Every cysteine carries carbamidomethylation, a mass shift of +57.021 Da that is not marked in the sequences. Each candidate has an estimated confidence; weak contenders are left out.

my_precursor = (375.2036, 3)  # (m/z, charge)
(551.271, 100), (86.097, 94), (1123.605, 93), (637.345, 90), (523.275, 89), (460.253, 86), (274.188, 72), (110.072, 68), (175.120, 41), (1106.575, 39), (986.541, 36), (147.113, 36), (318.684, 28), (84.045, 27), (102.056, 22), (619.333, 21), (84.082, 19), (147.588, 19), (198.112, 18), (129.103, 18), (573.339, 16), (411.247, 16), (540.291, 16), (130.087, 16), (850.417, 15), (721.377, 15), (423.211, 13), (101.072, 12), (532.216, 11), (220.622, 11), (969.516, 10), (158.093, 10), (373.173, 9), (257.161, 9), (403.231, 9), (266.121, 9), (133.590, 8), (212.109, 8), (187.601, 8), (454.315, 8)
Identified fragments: 175.12 [y1 +R] | 274.19 [y2 +V] | 403.23 [y3 +E] | 460.25 [y4 +G] | 573.34 [y5 +L] | 986.54 [y8 +REQ] | 147.59 [b2++ +HR] | 423.21 [b3 +E] | 212.11 [b3++] | 551.27 [b4 +Q] | 721.38 [b6 +LG] | 850.42 [b7 +E] | 158.09 [y1-NH3] | 257.16 [y2-NH3] | 969.52 [y8-NH3] | 523.28 [a4] | 1123.61 [parent] | 84.05 [imm(E-H2O)] | 86.10 [imm(L/I)] | 101.07 [imm(Q)] | 102.06 [imm(E)] | 110.07 [imm(H)]
Proposed sequence: HREQLGEVR
Estimated probability: 99%
Runners-up: nothing close
Precursor error: -0.4 ppm; Cleavages seen: 8 of 8; Stretches of unproven order: none

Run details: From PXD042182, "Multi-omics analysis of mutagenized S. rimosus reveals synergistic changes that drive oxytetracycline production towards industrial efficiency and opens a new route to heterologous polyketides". The material is from Streptomyces rimosus subsp. rimosus. Sample details: material: cells. Protease for the digest: trypsin. Instrument: Q Exactive HF. Peaks come from MaxQuant's processed lists, in which most multiply charged fragments are given as 1+.